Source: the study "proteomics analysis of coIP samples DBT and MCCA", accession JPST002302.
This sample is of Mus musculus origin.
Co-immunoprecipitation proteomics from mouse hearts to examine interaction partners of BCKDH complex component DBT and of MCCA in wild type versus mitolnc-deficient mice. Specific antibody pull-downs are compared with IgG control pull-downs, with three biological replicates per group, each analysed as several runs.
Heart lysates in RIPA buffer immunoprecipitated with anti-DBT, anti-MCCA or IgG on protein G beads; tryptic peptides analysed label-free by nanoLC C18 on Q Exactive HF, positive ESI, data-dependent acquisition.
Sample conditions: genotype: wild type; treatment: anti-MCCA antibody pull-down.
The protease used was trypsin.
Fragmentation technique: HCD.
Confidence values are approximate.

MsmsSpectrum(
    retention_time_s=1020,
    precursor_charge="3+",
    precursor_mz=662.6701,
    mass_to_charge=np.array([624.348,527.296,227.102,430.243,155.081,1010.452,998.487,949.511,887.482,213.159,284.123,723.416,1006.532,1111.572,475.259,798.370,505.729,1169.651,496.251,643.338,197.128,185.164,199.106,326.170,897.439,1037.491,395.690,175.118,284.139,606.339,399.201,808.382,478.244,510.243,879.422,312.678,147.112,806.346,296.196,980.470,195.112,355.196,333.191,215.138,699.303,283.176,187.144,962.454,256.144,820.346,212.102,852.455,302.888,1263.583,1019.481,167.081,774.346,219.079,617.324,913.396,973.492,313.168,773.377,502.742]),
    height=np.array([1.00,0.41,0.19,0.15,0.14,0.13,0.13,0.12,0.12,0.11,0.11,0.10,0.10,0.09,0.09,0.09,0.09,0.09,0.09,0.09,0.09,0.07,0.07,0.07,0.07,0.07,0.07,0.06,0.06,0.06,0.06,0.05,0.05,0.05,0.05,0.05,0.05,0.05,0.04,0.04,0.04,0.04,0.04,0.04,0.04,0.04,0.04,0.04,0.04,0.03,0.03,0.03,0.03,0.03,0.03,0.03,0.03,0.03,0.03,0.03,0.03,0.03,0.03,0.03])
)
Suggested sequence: KTQTTTM(ox)ATGPEVPPPWK, 99%
Mods: oxidation on M7
Molecular formula: C88H140N22O28S
Explained intensity: 66%
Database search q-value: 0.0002
Protein: Titin (Ttn, A2ASS6)
Taxon: Mus musculus
Precursor neutral mass: 1984.988 Da
Residues the ladder does not order: K1-M7
Peak annotations: 147.112 y_1, 155.081 int GP, 195.112 int PP, 197.128 int VP, 199.106 int PE-CO, 219.079 int M(ox)A, 227.102 int PE, 256.144 int PW-CO, 284.123 int GPE, 284.139 int PW, 312.678 y_5^2+, 326.170 int PEV, 333.191 y_2, 395.690 b_7-H2O^2+, 430.243 y_3, 475.259 y_8^2+, 478.244 int PPPW, 510.243 b_10-H2O^2+, 527.296 y_4, 617.324 int PEVPPP, 624.348 y_5, 643.338 b_6-H2O, 723.416 y_6, 808.382 b_7, 852.455 y_7, 879.422 b_8, 949.511 y_8, 962.454 b_9-H2O, 973.492 b_10-CH4SO, 980.470 b_9, 1006.532 y_9, 1019.481 b_10-H2O, 1037.491 b_10, 1263.583 b_12